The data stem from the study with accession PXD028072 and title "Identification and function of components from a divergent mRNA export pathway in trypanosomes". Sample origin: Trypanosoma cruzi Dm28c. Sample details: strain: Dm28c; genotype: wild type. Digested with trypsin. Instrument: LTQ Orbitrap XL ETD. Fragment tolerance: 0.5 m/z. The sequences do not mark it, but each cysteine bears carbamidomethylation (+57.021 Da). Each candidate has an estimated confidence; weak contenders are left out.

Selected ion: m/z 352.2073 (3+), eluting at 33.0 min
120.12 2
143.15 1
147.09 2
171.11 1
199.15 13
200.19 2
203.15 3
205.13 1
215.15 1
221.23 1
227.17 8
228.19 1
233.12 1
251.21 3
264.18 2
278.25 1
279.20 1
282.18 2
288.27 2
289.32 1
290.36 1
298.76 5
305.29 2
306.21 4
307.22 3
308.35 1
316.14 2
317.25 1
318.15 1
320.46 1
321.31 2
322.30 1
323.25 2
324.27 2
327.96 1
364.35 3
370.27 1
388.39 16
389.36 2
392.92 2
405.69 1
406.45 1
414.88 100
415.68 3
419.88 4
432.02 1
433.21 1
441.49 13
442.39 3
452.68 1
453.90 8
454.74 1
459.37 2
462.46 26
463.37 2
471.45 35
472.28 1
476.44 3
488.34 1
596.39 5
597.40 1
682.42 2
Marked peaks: {"y6^2+": 364.35, "y7^2+": 414.88, "y8^2+": 471.45, "b2": 227.17, "y8-H2O^2+": 462.46, "a2": 199.15}
Plausible peptides:
1. ILTMHQAIK (99%)
PTMs: none
Calculated mass: 1053.6005 Da
Error: -0.4 ppm
Backbone bonds with an ion: 3 of 8
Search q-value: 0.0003
Protein: Short-chain dehydrogenase (TCDM_14510, V5B6S6)
Location: 293-301
Observed mass: 1053.600 Da
Stretches of unproven order: M4-K9